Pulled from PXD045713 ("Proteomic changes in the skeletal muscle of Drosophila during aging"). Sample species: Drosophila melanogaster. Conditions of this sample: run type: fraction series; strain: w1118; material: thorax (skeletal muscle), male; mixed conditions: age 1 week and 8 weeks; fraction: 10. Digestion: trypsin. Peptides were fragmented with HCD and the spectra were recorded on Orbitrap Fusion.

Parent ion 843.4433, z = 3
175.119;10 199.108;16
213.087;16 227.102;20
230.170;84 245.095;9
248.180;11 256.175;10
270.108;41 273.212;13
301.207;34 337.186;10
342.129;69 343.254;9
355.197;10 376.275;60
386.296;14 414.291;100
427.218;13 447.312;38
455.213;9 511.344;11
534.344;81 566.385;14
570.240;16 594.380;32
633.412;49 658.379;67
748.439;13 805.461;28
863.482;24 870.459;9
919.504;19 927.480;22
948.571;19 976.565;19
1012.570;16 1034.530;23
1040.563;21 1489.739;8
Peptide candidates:
1. (tmt)-ALPM(ox)PDGLPEDIDNGDVSAK(tmt), probability 90%
Molecular formula: C103[13C]8H180N24[15N]2O38S | Calculated mass: 2527.2882 Da | Intensity explained: 89% | Bond coverage: 15 of 19 | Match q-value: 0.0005 | Measured neutral mass: 2527.308 Da | Order not shown by the fragments: P5-D6, P9-I12
Assignments: y1 (376.275) | y2 (447.312) | y3 (534.344) | y4 (633.412) | y5 (748.439) | y6 (805.461) | y7 (919.504) | y8 (1034.530) | b1 (301.207) | b2 (414.291) | b3 (511.344) | b4 (658.379) | b6 (870.459) | b7 (927.480) | b8 (1040.563) | b4-CH4SO (594.380) | b7-CH4SO (863.482) | b8-CH4SO (976.565) | a1 (273.212) | a2 (386.296) | a8 (1012.570) | internal PE-CO (199.108) | internal PD (213.087) | internal PE (227.102) | internal PM(ox) (245.095) | internal PDG (270.108) | internal PED (342.129) | internal LPED (455.213) | internal PEDID (570.240) | cleaved tag (230.170)